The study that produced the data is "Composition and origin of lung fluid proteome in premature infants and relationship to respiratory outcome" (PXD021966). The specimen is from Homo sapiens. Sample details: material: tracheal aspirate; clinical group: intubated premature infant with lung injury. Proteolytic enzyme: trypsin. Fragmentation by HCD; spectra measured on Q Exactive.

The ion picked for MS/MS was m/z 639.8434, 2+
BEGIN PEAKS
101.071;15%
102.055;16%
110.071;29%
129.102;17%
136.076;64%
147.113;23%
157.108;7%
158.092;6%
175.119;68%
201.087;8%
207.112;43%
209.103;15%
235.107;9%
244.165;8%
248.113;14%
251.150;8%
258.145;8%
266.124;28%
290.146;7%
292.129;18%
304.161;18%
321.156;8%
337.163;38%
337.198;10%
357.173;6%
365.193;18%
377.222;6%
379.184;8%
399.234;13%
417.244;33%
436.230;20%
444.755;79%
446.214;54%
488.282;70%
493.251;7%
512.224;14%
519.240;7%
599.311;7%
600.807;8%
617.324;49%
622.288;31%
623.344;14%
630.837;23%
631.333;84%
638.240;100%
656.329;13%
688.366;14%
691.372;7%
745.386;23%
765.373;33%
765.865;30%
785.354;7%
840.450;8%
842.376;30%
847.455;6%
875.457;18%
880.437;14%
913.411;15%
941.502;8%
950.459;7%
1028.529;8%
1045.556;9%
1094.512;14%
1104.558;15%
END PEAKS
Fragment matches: 175.119: y(1), 623.344: y(5), 880.437: y(7), 399.234: b(3), 656.329: b(5), 840.450: b(7), 941.502: b(8), 1104.558: b(9), 157.108: y(1)-H2O, 158.092: y(1)-NH3, 321.156: y(2)-NH3, 630.837: prec-H2O++, 631.333: prec-NH3++, 101.071: Q immonium, 102.055: E immonium, 136.076: Y immonium
Peptide candidates:
1) RLEQEIATYR [moderate]
Precursor neutral mass: 1277.672 Da